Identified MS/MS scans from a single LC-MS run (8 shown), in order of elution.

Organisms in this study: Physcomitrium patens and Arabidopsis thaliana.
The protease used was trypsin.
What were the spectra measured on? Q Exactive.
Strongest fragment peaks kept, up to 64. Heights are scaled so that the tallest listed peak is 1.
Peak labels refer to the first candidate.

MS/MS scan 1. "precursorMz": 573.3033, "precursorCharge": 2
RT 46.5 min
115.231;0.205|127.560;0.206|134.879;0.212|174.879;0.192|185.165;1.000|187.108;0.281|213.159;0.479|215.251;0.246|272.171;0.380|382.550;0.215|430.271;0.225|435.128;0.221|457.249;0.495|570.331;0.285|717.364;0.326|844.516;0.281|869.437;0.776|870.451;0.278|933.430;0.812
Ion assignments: y2 at 272.17 | y4 at 457.25 | y5 at 570.33 | y6 at 717.36 | y8 at 933.43 | b2 at 213.16 | y8-CH4SO at 869.44 | a2 at 185.17 | int(VS) at 187.11
Peptide: IVSEM[Oxidation]IANPR
Estimated confidence: very likely
Precursor mass error: +0.9 ppm | Bonds covered: 5 of 9 | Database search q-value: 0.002 | From protein: Uncharacterized protein (LOC112279099, A0A7I4FKK1) | Residues the ladder does not order: I1-V2, S3-E4, A7-N8, P9-R10

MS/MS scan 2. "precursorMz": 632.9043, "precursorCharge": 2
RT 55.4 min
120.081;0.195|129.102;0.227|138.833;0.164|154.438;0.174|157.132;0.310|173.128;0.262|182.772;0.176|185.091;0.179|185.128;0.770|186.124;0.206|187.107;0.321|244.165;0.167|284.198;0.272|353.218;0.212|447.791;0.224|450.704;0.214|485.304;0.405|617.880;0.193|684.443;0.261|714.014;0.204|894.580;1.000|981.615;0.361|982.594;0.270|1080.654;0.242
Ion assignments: y5 at 485.30 | y7 at 684.44 | y9 at 894.58 | y9++ at 447.79 | y10 at 981.62 | b2 at 185.13 | b3 at 284.20 | y1-H2O at 129.10 | y2-H2O at 186.12 | y2-NH3 at 187.11 | b4-H2O at 353.22 | a2 at 157.13 | int(SP) at 185.09
Peptide: LAVSPIAKPLAGK
Estimated confidence: very likely
Precursor mass error: +2.0 ppm | Bonds covered: 5 of 12 | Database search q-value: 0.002 | Residues the ladder does not order: L1-A2, P5-I6, A7-K8, P9-K13

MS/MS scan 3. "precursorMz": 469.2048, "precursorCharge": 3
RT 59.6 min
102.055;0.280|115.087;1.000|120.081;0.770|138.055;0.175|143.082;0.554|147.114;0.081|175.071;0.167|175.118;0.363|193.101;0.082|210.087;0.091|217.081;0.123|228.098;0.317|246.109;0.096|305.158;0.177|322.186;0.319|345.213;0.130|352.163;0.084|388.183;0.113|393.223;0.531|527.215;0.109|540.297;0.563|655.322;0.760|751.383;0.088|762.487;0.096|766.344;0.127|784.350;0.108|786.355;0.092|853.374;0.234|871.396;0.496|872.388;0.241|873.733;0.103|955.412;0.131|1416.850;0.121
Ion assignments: y1 at 175.12 | y2 at 322.19 | y3 at 393.22 | y4 at 540.30 | y5 at 655.32 | y6 at 784.35 | y7 at 871.40 | b2 at 143.08 | b5 at 388.18 | y2-NH3 at 305.16 | y6-H2O at 766.34 | y7-H2O at 853.37 | a2 at 115.09 | int(SS) at 175.07 | int(SE) at 217.08 | int(ASS-H2O) at 228.10 | int(ASS) at 246.11 | immonium E at 102.06 | immonium F at 120.08
Peptide: AASSAM[Oxidation]SEDFAFR
Estimated confidence: near certain
Precursor mass error: -3.8 ppm | Bonds covered: 9 of 12 | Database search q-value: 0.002 | Residues the ladder does not order: S3-A5

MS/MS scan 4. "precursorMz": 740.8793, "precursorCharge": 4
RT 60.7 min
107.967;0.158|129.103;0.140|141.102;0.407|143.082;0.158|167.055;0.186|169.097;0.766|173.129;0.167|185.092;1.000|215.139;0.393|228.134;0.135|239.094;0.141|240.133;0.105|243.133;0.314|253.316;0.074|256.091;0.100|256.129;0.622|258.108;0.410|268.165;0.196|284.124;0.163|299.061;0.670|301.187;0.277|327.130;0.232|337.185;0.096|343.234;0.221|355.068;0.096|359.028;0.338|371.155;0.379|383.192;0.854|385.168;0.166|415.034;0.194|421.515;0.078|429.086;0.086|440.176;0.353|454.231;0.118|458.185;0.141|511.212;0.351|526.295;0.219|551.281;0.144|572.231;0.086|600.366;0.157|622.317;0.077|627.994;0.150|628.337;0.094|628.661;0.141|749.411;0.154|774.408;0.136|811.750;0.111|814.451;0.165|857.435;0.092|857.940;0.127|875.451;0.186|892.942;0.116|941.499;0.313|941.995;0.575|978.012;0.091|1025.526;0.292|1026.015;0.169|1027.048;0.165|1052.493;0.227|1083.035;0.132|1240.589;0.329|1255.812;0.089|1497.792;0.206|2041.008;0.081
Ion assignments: y3 at 343.23 | y5 at 600.37 | y7 at 814.45 | y13 at 1497.79 | y13++ at 749.41 | y15++ at 857.44 | y17++ at 941.50 | y17+++ at 627.99 | y19++ at 1025.53 | y20++ at 1083.04 | b2 at 185.09 | b3 at 256.13 | b4 at 371.16 | b5 at 458.19 | y1-H2O at 129.10 | b5-H2O at 440.18 | b6-H2O at 511.21 | a3 at 228.13 | int(APA) at 240.13 | int(AAD) at 258.11 | int(PAV) at 268.17 | int(DPA) at 284.12 | int(PAPA) at 337.19 | int(PAVD) at 383.19 | int(PASE) at 385.17 | int(PAVDPA) at 551.28 | y15++ isotope at 857.94 | y17++ isotope at 942.00
Peptide: [Acetyl]-AAADSAPAVDPAPASEPVEETKVDEKPVK
Estimated confidence: very likely
Precursor mass error: +7.4 ppm | Bonds covered: 12 of 28 | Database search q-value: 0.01 | From protein: H15 domain-containing protein (LOC112282747, A9SF83) | Residues the ladder does not order: A1-A2, A6-V9, P11-A12, P13-A14, S15-E16, P17-K22, V23-D24, E25-K26, P27-K29

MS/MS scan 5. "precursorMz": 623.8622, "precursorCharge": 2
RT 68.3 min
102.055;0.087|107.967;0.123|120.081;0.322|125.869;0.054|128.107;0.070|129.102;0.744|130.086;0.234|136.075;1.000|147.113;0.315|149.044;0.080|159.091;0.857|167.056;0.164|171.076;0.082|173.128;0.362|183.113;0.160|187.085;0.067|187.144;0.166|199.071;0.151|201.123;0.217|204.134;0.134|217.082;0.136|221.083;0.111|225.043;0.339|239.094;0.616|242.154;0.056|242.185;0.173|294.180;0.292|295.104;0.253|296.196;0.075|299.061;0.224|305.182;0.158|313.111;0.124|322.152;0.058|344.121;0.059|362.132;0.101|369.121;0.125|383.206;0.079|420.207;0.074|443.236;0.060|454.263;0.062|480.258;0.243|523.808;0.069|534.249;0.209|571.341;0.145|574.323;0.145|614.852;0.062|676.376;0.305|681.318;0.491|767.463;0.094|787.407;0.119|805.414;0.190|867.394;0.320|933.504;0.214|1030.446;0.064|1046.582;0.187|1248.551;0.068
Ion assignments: y1 at 147.11 | y2 at 294.18 | y3 at 480.26 | y5 at 676.38 | y6 at 805.41 | y7 at 933.50 | y8 at 1046.58 | y8++ at 523.81 | y9++ at 574.32 | b2 at 201.12 | b5 at 571.34 | b7 at 767.46 | y1-H2O at 129.10 | y1-NH3 at 130.09 | y6-H2O at 787.41 | b2-H2O at 183.11 | b3-H2O at 296.20 | a2 at 173.13 | parent-H2O++ at 614.85 | int(LK) at 242.19 | int(PVW) at 383.21 | int(KEPV) at 454.26 | immonium E at 102.06 | immonium F at 120.08 | immonium W at 159.09
Peptide: VTLKEPVWFK
Estimated confidence: near certain
Precursor mass error: -1.8 ppm | Bonds covered: 8 of 9 | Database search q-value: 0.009 | From protein: Chlorophyll a-b binding protein, chloroplastic (LOC112296073, A0A2K1IZ77) | Residues the ladder does not order: P6-V7

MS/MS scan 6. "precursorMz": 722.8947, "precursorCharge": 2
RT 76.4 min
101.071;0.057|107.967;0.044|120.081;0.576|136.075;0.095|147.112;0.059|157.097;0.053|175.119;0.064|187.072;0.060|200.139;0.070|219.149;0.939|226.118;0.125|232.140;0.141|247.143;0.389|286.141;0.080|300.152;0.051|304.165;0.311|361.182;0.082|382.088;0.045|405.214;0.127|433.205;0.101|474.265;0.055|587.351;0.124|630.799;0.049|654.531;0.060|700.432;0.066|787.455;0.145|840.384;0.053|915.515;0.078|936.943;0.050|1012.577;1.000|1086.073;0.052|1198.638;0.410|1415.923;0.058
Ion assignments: y1 at 175.12 | y2 at 232.14 | y3 at 361.18 | y4 at 474.27 | y5 at 587.35 | y6 at 700.43 | y7 at 787.46 | y8 at 915.52 | y9 at 1012.58 | y11 at 1198.64 | b2 at 247.14 | b3 at 304.17 | b4 at 433.21 | a2 at 219.15 | a4 at 405.21 | int(VG) at 157.10 | int(GE) at 187.07 | int(PQ) at 226.12 | int(VGE) at 286.14 | int(IEG) at 300.15 | immonium Q at 101.07 | immonium F at 120.08
Peptide: FVGEPQSLLIEGR
Estimated confidence: near certain
Precursor mass error: +1.8 ppm | Bonds covered: 11 of 12 | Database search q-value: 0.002 | Residues the ladder does not order: F1-V2

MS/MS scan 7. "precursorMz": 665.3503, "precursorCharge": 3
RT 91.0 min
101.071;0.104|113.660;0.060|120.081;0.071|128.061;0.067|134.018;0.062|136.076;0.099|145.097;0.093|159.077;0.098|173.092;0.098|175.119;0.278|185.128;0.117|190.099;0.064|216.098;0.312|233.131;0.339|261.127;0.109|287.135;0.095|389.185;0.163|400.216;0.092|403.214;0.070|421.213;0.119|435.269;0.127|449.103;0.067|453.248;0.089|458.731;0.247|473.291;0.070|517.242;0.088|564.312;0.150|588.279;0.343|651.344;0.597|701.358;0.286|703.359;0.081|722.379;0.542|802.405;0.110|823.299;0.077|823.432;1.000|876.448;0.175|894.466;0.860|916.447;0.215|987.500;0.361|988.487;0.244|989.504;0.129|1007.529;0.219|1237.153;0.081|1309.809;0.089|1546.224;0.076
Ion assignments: y1 at 175.12 | y3 at 435.27 | y4 at 564.31 | y5 at 651.34 | y6 at 722.38 | y7 at 823.43 | y8 at 894.47 | b2 at 261.13 | b3 at 389.19 | b4 at 517.24 | b5 at 588.28 | b6 at 701.36 | b7 at 802.41 | b9 at 916.45 | b10 at 987.50 | y7-H2O++ at 403.21 | y8-H2O at 876.45 | a2 at 233.13 | int(AT-CO) at 145.10 | int(TG) at 159.08 | int(AT) at 173.09 | int(AI) at 185.13 | int(TGG) at 216.10 | int(TGGA) at 287.14 | immonium Q at 101.07 | immonium F at 120.08
Peptide: M[Oxidation]LQQAITGGALATASEFIR
Estimated confidence: near certain
Precursor mass error: -0.6 ppm | Bonds covered: 15 of 18 | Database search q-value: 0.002 | From protein: Uncharacterized protein (LOC112294774, A9SDP8) | Residues the ladder does not order: M1-L2, F17-I18

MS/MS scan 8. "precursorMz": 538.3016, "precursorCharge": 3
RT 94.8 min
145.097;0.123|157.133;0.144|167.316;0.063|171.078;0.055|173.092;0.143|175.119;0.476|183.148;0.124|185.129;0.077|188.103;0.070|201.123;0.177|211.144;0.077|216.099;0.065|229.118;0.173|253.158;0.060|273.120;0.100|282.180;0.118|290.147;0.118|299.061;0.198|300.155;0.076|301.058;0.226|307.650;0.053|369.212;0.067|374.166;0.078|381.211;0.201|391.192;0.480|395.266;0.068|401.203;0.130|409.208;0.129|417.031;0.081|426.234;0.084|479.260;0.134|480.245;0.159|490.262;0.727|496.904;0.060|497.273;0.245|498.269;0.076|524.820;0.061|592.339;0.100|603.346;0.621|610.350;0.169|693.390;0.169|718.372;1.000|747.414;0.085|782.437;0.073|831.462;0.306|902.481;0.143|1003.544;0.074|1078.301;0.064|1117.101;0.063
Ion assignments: y1 at 175.12 | y2 at 290.15 | y3 at 391.19 | y4 at 490.26 | y5 at 603.35 | y6 at 718.37 | y7 at 831.46 | y8 at 902.48 | y9 at 1003.54 | b2 at 216.10 | b4 at 426.23 | b5 at 497.27 | b6 at 610.35 | b8 at 782.44 | y2-NH3 at 273.12 | y3-NH3 at 374.17 | b4-NH3 at 409.21 | b5-H2O at 479.26 | b5-NH3 at 480.25 | b6-H2O at 592.34 | b7-H2O at 693.39 | a2 at 188.10 | int(TA-CO) at 145.10 | int(IA-CO) at 157.13 | int(TA) at 173.09 | int(PI-CO) at 183.15 | int(IA) at 185.13 | int(VT) at 201.12 | int(PI) at 211.14 | int(LD) at 229.12 | int(PIA) at 282.18 | int(ALD) at 300.16 | int(SPIA) at 369.21 | int(PIAI) at 395.27 | int(TALD) at 401.20
Peptide: QSPIAITALDLVTDR
Estimated confidence: near certain
Precursor mass error: -0.1 ppm | Bonds covered: 12 of 14 | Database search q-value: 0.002 | Residues the ladder does not order: Q1-S2, P3-I4